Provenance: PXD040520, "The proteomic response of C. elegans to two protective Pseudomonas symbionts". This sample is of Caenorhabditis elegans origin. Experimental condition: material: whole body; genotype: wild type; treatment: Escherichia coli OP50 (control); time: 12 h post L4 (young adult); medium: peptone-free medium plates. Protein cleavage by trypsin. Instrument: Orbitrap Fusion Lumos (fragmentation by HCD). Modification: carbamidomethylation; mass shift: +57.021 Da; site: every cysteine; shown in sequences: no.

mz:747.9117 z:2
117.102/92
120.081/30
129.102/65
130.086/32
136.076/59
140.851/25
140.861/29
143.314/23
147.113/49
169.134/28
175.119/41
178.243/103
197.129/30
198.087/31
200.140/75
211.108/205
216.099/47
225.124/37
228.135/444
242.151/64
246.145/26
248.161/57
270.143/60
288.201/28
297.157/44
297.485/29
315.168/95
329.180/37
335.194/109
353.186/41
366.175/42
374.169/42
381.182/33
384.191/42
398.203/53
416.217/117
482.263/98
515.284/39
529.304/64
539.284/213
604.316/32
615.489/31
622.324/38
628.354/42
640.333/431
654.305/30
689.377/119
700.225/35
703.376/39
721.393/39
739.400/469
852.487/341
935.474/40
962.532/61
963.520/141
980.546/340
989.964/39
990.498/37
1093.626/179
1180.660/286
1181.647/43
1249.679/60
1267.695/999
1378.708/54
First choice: VQSSLQIVTGFSTK (99%)
Modified residues: none | Elemental formula: C66H111N17O22 | Calculated monoisotopic mass: 1493.8090 Da | Mass error: -0.1 ppm | Bonds covered: 12 of 13 | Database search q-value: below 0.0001 | Organism: Caenorhabditis elegans | Order not fixed by the main ion series: V1-Q2
Ions assigned: 120.081 is F immonium; 129.102 is y1-H2O+; 130.086 is y1-NH3+; 147.113 is y1+; 198.087 is QS-H2O internal; 200.140 is a2+; 211.108 is b2-NH3+; 216.099 is QS internal; 228.135 is b2+; 242.151 is LQ internal; 248.161 is y2+; 297.157 is b3-H2O+; 315.168 is b3+; 329.180 is SLQ internal; 335.194 is y3+; 384.191 is b4-H2O+; 416.217 is QSSL internal; 482.263 is y4+; 515.284 is b5+; 539.284 is y5+; 622.324 is y6-H2O+; 640.333 is y6+; 689.377 is y13-H2O++; 721.393 is y7-H2O+; 739.400 is y7+; 852.487 is y8+; 962.532 is y9-H2O+; 963.520 is y9-NH3+; 980.546 is y9+; 1093.626 is y10+; 1180.660 is y11+; 1249.679 is y12-H2O+; 1267.695 is y12+